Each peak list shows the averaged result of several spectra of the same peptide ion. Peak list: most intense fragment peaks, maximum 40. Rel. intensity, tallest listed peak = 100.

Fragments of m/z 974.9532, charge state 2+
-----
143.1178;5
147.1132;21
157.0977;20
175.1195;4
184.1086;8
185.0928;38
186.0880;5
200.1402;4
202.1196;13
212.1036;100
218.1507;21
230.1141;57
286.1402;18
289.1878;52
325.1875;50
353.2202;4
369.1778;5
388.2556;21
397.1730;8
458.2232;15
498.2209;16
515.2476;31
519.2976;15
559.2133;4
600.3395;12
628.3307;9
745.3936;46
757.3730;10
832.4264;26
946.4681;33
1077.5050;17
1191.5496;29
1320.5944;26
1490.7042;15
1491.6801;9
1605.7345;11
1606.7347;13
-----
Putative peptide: (cm)-ATIDGLENMNSPEMVAAK
Conf.: 99%
Also possible: none
Molecular formula: C80H133N21O31S2 | Intensity explained: 56% | Bonds covered: 13 of 17 | Protein match: Small ribosomal subunit protein uS5 (rpsE, P0A7W1) | Position in protein: 139-156
Peak identities:
-----
143.1178;5 ?
147.1132;21 y1+
157.0977;20 internal SP-CO
175.1195;4 ?
184.1086;8 ?
185.0928;38 internal SP
186.0880;5 ?
200.1402;4 y2-H2O+
202.1196;13 ?
212.1036;100 ?
218.1507;21 y2+
230.1141;57 ?
286.1402;18 internal IDG
289.1878;52 y3+
325.1875;50 ?
353.2202;4 ?
369.1778;5 ?
388.2556;21 y4+
397.1730;8 ?
458.2232;15 ?
498.2209;16 b5-H2O+
515.2476;31 ?
519.2976;15 y5+
559.2133;4 ?
600.3395;12 ?
628.3307;9 ?
745.3936;46 y7+
757.3730;10 ?
832.4264;26 y8+
946.4681;33 y9+
1077.5050;17 y10+
1191.5496;29 y11+
1320.5944;26 y12+
1490.7042;15 y14+
1491.6801;9 ?
1605.7345;11 y15+
1606.7347;13 y15+ iso1
-----

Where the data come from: Taxonomy: Escherichia coli. Fragmentation: HCD.